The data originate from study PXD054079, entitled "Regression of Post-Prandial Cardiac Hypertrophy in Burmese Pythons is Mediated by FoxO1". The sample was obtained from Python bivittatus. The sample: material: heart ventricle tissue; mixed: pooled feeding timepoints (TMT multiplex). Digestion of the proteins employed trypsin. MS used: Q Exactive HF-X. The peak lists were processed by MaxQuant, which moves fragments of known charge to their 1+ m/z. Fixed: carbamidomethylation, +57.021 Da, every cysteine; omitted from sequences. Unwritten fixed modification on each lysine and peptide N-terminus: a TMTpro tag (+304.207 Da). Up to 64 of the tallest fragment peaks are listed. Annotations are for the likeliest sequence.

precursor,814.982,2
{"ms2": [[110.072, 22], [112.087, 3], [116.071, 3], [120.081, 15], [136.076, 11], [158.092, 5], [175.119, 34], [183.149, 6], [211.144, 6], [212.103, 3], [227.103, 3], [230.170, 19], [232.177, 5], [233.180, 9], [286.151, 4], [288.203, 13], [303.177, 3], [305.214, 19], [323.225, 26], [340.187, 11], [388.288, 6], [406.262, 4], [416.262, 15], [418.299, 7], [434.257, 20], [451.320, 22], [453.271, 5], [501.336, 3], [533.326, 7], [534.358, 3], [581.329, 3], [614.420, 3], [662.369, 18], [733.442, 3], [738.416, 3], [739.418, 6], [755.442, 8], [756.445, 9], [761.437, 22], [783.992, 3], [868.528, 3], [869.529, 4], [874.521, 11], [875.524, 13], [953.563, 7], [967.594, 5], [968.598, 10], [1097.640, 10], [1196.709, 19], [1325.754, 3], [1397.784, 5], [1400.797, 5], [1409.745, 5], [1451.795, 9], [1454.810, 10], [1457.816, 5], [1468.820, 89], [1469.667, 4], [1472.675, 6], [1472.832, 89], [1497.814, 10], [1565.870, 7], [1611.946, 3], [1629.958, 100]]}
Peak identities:
112.087	immonium R-NH3
158.092	y1-NH3
175.119	y1
286.151	y2-NH3
303.177	y2
305.214	intact tag
340.187	PLE internal
406.262	a1
416.262	y3
434.257	b1
453.271	LPLE internal
533.326	b2
581.329	PLELQ internal
662.369	b3
733.442	a4
738.416	y6-NH3
755.442	y6
761.437	b4
868.528	y7
874.521	b5
953.563	b6-H2O
967.594	y8
Putative IDs:
1. EVEVLPLELQR (confidence 99%)
Formula: C67[13C]7H126N16[15N]2O22
Share of listed intensity explained: 26%
Protein: ubiquitinyl hydrolase 1 (USP28, A0A9F3QSL9)
Protein positions: 612-622
Organism: Python bivittatus
Precursor neutral mass: 1627.949 Da
Order not shown by the fragments: P6-E8